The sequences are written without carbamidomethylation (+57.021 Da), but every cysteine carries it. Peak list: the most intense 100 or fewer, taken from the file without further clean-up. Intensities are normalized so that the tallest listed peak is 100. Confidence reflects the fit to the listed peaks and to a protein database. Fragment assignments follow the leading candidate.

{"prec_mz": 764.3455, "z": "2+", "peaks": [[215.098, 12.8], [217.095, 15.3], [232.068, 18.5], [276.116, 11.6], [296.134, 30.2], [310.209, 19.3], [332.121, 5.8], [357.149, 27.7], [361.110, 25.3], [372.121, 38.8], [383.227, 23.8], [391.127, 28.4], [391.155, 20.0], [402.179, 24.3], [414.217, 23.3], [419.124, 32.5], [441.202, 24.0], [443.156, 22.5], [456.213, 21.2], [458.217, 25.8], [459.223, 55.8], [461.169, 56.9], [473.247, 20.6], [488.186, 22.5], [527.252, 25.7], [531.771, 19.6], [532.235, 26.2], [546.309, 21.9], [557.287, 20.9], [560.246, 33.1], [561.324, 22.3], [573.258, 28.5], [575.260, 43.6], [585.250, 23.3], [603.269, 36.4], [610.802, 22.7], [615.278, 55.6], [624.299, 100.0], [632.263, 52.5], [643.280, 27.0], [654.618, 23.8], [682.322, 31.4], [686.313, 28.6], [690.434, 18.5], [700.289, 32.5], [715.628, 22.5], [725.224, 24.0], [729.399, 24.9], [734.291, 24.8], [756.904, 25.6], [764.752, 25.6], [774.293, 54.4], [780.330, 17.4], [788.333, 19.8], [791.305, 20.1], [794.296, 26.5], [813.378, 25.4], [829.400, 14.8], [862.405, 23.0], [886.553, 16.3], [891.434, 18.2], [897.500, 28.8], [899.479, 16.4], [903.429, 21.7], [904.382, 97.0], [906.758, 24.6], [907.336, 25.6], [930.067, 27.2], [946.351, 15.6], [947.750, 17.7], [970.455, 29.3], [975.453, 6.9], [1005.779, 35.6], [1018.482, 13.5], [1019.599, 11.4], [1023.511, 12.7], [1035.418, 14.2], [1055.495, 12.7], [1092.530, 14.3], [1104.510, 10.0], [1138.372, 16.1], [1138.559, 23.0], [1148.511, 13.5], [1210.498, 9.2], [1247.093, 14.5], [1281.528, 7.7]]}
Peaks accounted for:
527.252: y4
624.299: y5 +P
1138.559: y10
461.169: b4
560.246: b5 +V
791.305: b7 +AC
904.382: b8 +L
1148.511: b10 +PF
372.121: b3-18
443.156: b4-18
Best hit: EEMAVACLPFVDF [0.99]
Elemental formula: C69H102N14O21S2 | Theoretical neutral mass: 1526.6785 Da | Mass error: -1.4 ppm | Backbone bonds with an ion: 7 of 12 | Protein match: Insulin-like peptide INSL6 (Insl6, Q9QY05) | Protein's organism: Mus musculus | Precursor neutral mass: 1526.676 Da | Order not shown by the fragments: E1-M3, A6-C7, V11-F13

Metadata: Material from Mus musculus was analysed. Peptides were produced with trypsin as the protease. The mass spectrometer was timsTOF Pro. Fragment m/z values are singly charged equivalents where a charge could be assigned, and as recorded otherwise.